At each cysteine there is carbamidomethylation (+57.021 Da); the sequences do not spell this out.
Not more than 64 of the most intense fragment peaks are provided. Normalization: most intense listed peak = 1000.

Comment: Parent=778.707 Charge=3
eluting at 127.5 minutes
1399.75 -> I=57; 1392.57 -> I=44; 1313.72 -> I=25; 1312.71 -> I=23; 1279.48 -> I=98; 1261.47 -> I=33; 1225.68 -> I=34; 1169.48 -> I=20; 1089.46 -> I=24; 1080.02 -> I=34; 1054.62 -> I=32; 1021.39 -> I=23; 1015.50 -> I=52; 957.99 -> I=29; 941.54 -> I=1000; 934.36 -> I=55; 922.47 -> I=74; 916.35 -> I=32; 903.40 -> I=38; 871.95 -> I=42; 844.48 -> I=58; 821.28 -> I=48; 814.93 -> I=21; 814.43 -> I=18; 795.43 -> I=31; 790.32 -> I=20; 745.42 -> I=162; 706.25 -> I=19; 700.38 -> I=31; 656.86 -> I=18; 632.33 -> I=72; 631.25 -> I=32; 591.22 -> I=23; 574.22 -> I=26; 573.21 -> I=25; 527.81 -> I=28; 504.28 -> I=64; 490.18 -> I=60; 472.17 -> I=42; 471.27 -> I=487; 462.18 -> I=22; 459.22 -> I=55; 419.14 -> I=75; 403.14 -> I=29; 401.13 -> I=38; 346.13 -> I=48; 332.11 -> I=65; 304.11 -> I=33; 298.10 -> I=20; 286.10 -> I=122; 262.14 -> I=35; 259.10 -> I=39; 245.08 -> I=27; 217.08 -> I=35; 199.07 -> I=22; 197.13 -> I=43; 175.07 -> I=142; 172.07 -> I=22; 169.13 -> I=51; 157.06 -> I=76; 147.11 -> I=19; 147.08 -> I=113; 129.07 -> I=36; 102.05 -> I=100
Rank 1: SSEDATDDISSGNIPVLQKDKD
Probability: 90%
Mods: none | Molecular formula: C95H156N26O42 | Monoisotopic mass: 2333.0870 Da | Source protein: E3 ubiquitin-protein ligase MIB1 (MIB1, Q86YT6) | Protein's organism: Homo sapiens | Measured neutral mass: 2333.099 Da | Order not fixed by the main ion series: S11-N13, P15-D20, K21-D22
Peak assignments:
* 262.14 = y2
* 175.07 = b2
* 304.11 = b3
* 419.14 = b4
* 490.18 = b5
* 591.22 = b6
* 706.25 = b7
* 821.28 = b8
* 934.36 = b9
* 1021.39 = b10
* 1279.48 = b13
* 1392.57 = b14
* 157.06 = b2-H2O
* 286.10 = b3-H2O
* 401.13 = b4-H2O
* 472.17 = b5-H2O
* 573.21 = b6-H2O
* 916.35 = b9-H2O
* 1261.47 = b13-H2O
* 147.08 = a2
* 462.18 = a5
* 259.10 = int. SGN
* 332.11 = int. SED
* 346.13 = int. SSGN
* 403.14 = int. SEDA
* 102.05 = immonium E

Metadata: The sample is from Homo sapiens. Conditions of this sample: material: cells; strain: 143B.TK- and its rho0 derivative (mixed); method: SILAC labelling, Q Exactive; silac mix: rho0 cells versus parental 143B.TK- cells. The fragments were produced by HCD.